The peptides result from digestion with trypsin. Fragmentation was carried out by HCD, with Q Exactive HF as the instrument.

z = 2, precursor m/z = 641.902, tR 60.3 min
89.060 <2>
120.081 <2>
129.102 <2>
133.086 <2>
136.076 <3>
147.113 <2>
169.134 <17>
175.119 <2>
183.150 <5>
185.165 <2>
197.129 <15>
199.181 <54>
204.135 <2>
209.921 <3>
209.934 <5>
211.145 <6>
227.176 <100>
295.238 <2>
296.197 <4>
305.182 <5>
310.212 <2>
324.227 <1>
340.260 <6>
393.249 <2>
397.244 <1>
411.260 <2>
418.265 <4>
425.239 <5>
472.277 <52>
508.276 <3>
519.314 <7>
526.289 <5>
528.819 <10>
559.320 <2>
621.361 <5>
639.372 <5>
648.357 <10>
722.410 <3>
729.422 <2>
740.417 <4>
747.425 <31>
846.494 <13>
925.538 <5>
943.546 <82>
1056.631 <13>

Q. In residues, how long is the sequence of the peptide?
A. 12 residues.

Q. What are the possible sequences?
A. LLLPVVETLTGK 0.99

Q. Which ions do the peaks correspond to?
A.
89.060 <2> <none>
120.081 <2> <none>
129.102 <2> <y1-H2O>
133.086 <2> <none>
136.076 <3> <none>
147.113 <2> <y1>
169.134 <17> <internal PV-CO>
175.119 <2> <none>
183.150 <5> <internal LP-CO>
185.165 <2> <none>
197.129 <15> <internal PV>
199.181 <54> <a2>
204.135 <2> <y2>
209.921 <3> <none>
209.934 <5> <none>
211.145 <6> <internal LP>
227.176 <100> <b2>
295.238 <2> <none>
296.197 <4> <internal PVV>
305.182 <5> <y3>
310.212 <2> <internal LPV>
324.227 <1> <internal LLP>
340.260 <6> <b3>
393.249 <2> <none>
397.244 <1> <none>
411.260 <2> <none>
418.265 <4> <y4>
425.239 <5> <internal PVVE>
472.277 <52> <y9^2>
508.276 <3> <none>
519.314 <7> <y5>
526.289 <5> <internal PVVET>
528.819 <10> <y10^2>
559.320 <2> <none>
621.361 <5> <none>
639.372 <5> <internal PVVETL>
648.357 <10> <y6>
722.410 <3> <none>
729.422 <2> <none>
740.417 <4> <none>
747.425 <31> <y7>
846.494 <13> <y8>
925.538 <5> <y9-H2O>
943.546 <82> <y9>
1056.631 <13> <y10>